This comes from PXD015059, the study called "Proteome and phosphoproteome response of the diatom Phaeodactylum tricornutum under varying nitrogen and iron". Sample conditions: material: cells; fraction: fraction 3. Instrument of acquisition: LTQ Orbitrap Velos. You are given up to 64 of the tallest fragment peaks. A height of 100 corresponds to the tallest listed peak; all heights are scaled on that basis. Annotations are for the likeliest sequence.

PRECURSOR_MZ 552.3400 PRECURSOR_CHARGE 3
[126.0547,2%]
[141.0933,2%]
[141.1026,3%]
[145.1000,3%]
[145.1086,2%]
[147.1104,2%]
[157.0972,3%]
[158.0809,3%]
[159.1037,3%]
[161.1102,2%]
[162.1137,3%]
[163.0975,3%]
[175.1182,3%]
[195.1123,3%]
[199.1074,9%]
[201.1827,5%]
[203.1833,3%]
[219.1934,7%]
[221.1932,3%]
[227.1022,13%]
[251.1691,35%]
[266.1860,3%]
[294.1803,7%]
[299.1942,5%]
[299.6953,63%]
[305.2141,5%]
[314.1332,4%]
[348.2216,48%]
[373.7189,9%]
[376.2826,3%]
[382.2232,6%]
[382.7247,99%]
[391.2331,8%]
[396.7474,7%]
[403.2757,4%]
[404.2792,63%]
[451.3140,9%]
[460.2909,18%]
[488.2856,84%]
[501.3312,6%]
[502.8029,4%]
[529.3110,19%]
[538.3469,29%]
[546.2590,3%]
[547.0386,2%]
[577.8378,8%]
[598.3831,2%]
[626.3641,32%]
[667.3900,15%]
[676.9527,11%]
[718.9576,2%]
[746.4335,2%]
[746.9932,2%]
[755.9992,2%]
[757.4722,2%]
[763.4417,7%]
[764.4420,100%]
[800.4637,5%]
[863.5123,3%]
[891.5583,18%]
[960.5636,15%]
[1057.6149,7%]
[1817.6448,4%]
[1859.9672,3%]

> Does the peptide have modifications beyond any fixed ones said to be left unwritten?
Yes. To be listed: an iTRAQ 8-plex tag on the N-terminus and an iTRAQ 8-plex tag on K10.

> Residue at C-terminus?
Lysine, i.e. K.

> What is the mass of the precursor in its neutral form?
Multiplying (m/z − 1.00728) by 3 gives a neutral mass of 1653.998 Da.

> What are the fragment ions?
- y1 +K[iTRAQ8plex], 451.3140
- y2 +S, 538.3469
- y3 +E, 667.3900
- y4 +P, 764.4420
- y4^2+, 382.7247
- y5 +V, 863.5123
- y6 +P, 960.5636
- y7 +P, 1057.6149
- y7^2+, 529.3110
- y8^2+ +P, 577.8378
- y9^2+ +P, 626.3641
- b1 +[iTRAQ8plex]-V, 404.2792
- b2 +P, 501.3312
- b3 +P, 598.3831
- b6 +PPV, 891.5583
- y4-18, 746.4335
- y4-18^2+, 373.7189
- a1, 376.2826
- int PP, 195.1123
- int PE-28, 199.1074
- int PE, 227.1022
- int PPV, 294.1803
- int PES, 314.1332
- int PPPV, 391.2331
- int PPPPV, 488.2856
- tag ion, 305.2141

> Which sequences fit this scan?
[iTRAQ8plex]-VPPPPVPESK[iTRAQ8plex]
Confidence: 99%

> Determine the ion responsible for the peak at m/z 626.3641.
The m/z 626.3641 peak is y9^2+, meaning the last 9 residues (PPPPVPESK), charge 2+.